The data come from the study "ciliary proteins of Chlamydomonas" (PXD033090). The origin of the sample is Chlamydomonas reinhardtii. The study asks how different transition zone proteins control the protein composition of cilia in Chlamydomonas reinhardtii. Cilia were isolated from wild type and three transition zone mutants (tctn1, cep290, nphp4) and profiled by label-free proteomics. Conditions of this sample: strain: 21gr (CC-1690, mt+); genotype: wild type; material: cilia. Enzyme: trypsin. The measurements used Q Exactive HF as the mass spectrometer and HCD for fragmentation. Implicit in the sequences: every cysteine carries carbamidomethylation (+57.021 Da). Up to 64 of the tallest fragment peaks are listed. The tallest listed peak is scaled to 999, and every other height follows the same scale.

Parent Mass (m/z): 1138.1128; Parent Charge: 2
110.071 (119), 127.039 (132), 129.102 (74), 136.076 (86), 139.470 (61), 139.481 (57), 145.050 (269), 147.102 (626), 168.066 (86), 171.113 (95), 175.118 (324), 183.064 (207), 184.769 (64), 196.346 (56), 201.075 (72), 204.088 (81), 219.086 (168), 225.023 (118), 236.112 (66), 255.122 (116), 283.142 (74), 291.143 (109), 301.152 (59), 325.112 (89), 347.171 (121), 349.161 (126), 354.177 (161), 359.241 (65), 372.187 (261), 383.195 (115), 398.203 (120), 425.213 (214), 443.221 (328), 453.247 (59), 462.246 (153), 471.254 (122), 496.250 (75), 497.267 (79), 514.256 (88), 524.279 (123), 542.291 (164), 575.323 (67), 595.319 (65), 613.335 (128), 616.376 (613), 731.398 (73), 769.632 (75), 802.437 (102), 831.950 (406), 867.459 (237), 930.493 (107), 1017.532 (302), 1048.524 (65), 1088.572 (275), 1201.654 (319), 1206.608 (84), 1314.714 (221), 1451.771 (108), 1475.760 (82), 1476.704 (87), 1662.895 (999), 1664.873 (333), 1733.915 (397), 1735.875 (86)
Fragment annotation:
  175.118 y1
  359.241 y3
  616.376 y6
  731.398 y7
  802.437 y8
  930.493 y10
  1017.532 y11
  1088.572 y12
  1201.654 y13
  1314.714 y14
  1451.771 y15
  1662.895 y18
  831.950 y18^2
  1733.915 y19
  867.459 y19^2
  372.187 b5
  443.221 b6
  542.291 b7
  613.335 b8
  354.177 b5-H2O
  425.213 b6-H2O
  524.279 b7-H2O
  595.319 b8-H2O
  171.113 internal VA
  301.152 internal SGGV
  349.161 internal PGGH
  462.246 internal PGGHL
  110.071 imm. H
First choice: ASGGVAVAPGGHLLASGAADGTVALR
Confidence: very strong, 99%
Close rivals: none
Modifications: none; Chemical formula: C97H163N31O32; Mass error: +1.3 ppm; Bonds covered: 15 of 25; Neutral mass: 2274.211 Da